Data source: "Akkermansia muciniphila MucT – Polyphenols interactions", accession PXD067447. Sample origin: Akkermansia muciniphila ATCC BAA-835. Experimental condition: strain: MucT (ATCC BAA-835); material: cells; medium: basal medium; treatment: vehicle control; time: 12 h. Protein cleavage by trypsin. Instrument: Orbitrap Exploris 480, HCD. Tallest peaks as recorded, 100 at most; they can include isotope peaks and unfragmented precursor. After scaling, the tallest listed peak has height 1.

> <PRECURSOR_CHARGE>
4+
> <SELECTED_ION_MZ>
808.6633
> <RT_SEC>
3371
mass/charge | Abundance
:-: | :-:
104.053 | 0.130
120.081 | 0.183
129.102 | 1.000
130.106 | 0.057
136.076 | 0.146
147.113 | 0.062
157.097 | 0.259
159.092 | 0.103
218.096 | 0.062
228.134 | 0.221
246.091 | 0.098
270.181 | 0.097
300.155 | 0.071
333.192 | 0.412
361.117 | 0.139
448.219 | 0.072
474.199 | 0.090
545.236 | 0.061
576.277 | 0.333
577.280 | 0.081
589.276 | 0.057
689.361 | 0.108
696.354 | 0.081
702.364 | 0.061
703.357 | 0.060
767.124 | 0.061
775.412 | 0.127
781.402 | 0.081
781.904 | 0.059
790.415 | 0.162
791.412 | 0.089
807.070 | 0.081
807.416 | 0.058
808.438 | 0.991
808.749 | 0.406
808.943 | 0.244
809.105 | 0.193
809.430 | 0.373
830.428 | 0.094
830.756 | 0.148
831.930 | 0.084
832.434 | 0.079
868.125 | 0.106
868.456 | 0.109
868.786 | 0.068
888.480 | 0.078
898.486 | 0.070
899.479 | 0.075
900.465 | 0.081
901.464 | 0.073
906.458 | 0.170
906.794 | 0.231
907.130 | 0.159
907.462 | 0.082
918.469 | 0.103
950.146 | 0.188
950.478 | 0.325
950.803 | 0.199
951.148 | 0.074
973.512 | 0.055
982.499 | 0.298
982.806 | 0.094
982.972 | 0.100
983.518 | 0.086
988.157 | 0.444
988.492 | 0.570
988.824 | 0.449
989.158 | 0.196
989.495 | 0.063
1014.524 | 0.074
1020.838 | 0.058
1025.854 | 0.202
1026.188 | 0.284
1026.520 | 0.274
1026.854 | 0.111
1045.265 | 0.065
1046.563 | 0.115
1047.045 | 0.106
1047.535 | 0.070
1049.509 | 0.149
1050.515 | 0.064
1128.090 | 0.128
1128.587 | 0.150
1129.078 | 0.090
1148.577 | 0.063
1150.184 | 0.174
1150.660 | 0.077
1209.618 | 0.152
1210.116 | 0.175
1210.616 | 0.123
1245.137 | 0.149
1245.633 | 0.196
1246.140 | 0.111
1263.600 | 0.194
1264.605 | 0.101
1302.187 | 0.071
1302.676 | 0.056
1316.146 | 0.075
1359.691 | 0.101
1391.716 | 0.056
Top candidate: GVINMDLAYYKGMLTGLKDVMQTIGADWK
Estimated probability: 99%
Molecular formula: C145H231N35O42S3; Explained intensity: 70%; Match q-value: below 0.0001; Organism: Akkermansia muciniphila; Precursor neutral mass: 3230.624 Da; Order not fixed by the main ion series: G1-V2, G12-M13, G16-L17, G25-A26
Explained peaks: imm M (104.05); a2 (129.10); a2 13C (130.11); imm Y (136.08); y1 (147.11); b2 (157.10); imm W (159.09); int. NM-CO (218.10); int. IN (228.13); int. NM (246.09); b3 (270.18); int. DLA (300.16); y2 (333.19); int. NMD (361.12); y3 (448.22); int. INMD (474.20); y5 (576.28); y5 13C (577.28); y6 (689.36); y12++ (696.35); y14++ (781.40); y14++ 13C (781.90); y7 (790.42); y7 13C (791.41); y22+++ (830.43); y22+++ 13C (830.76); y15++ (831.93); y15++ 13C (832.43); y23+++ (868.13); y23+++ 13C (868.46); y23+++ 13C2 (868.79); y16++ (888.48); y8-H2O (900.47); y8-H2O 13C (901.46); y24+++ (906.46); y24+++ 13C (906.79); y24+++ 13C2 (907.13); y24+++ 13C3 (907.46); y8 (918.47); y25+++ (950.15); y25+++ 13C (950.48); y18-H2O++ (973.51); y18++ (982.50); y26+++ (988.16); y26+++ 13C (988.49); y26+++ 13C2 (988.82); y26+++ 13C3 (989.16); y27+++ (1025.85); y27+++ 13C (1026.19); y27+++ 13C2 (1026.52); y27+++ 13C3 (1026.85); y19++ (1046.56); y9 (1049.51); y9 13C (1050.52); y20++ (1128.09); y20++ 13C (1128.59); y10 (1148.58); y21++ (1209.62); y21++ 13C (1210.12); y21++ 13C2 (1210.62); y22++ (1245.14); y22++ 13C (1245.63); y22++ 13C2 (1246.14); y11 (1263.60); y11 13C (1264.61); y12 (1391.72)